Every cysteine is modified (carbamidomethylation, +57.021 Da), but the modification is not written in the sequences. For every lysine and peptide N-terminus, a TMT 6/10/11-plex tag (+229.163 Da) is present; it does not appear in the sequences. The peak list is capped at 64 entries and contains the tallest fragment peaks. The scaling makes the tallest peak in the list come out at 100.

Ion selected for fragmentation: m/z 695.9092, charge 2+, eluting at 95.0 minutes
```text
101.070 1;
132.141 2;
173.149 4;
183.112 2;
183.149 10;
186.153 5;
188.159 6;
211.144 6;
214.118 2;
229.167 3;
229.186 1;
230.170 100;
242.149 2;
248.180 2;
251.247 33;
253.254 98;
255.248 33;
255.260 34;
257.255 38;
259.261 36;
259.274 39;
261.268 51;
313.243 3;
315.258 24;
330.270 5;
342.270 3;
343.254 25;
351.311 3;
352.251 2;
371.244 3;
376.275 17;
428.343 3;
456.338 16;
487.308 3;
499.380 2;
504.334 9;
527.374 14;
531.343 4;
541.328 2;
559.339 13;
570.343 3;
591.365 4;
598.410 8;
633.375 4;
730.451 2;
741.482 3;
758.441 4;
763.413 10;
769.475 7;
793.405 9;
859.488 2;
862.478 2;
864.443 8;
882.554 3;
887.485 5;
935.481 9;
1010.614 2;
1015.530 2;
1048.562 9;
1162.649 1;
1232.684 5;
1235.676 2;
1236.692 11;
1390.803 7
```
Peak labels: 376.275 y_1+; 504.334 y_2+; 633.375 y_3+; 793.405 y_4+; 864.443 y_5+; 935.481 y_6+; 1048.562 y_7+; 343.254 b_1+; 456.338 b_2+; 527.374 b_3+; 598.410 b_4+; 758.441 b_5+; 887.485 b_6+; 487.308 y_2-NH3+; 315.258 a_1+; 428.343 a_2+; 499.380 a_3+; 730.451 a_5+; 859.488 a_6+; 1390.803 p+; 101.070 imm. Q; 230.170 cleaved tag
Proposed sequence: ILAACEQK (firm)
Mods: only the fixed ones; Backbone bonds with an ion: 7 of 7; From protein: Coatomer subunit alpha (MGAL_10B085042, A0A8B6EAM9); Position in protein: 1145-1152; Measured neutral mass: 1389.804 Da

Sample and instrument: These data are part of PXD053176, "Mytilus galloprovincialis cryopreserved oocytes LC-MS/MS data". Taxon: Mytilus galloprovincialis. The sample: material: oocytes; multiplexed conditions: seawater control, DMSO 1.5 M, ethylene glycol 1.5 M, each cryoprotectant with flash freezing or monitored slow freezing; fraction: 5. Peptides were generated by digestion with trypsin. The experiment used LTQ Orbitrap Elite as its mass spectrometer.